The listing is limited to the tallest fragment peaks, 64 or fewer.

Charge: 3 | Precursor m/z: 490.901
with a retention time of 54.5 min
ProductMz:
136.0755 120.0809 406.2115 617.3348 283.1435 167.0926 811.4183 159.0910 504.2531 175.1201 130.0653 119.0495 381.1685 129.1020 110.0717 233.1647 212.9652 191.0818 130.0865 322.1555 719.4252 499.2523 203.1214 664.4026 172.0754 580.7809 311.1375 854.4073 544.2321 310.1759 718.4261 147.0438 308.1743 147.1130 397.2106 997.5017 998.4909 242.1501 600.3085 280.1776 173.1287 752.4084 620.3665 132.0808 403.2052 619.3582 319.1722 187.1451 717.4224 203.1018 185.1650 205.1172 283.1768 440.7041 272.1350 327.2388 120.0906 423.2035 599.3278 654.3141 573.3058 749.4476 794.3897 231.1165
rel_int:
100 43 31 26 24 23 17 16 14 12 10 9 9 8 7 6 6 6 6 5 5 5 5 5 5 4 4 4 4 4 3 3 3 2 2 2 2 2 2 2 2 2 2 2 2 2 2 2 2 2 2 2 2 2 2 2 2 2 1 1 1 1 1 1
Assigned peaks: y1 +R = 175.1201, y3 +NN = 403.2052, y4 +T = 504.2531, y5 +L = 617.3348, y6 +H[Carbamidomethyl] = 811.4183, y6++ = 406.2115, y7 +W = 997.5017, y7++ = 499.2523, y8++ +Y = 580.7809, y9++ +F = 654.3141, b2 +YF = 311.1375, y2-NH3 = 272.1350, y5-H2O = 599.3278, y5-NH3 = 600.3085, y6-NH3 = 794.3897, y6-H2O++ = 397.2106, a2 = 283.1435, internal H[Carbamidomethyl]L-CO = 280.1776, internal H[Carbamidomethyl]L = 308.1743, internal WH[Carbamidomethyl] = 381.1685, internal YWH[Carbamidomethyl] = 544.2321, imm(H) = 110.0717, imm(F) = 120.0809, imm(Y) = 136.0755, imm(W) = 159.0910
Best hit: YFYWH[Carbamidomethyl]LTNNR [high]
Mods: carbamidomethylation on H5; Chemical formula: C70H91N19O17; Monoisotopic mass: 1469.6840 Da; Backbone bonds with an ion: 8 of 9; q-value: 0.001; From protein: Vitellogenin domain-containing protein (DPMN_192633, A0A9D4BFA6); Taxon: Dreissena polymorpha

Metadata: Sample origin: Dreissena polymorpha. Digested with trypsin. The experiment used Q Exactive HF as its mass spectrometer.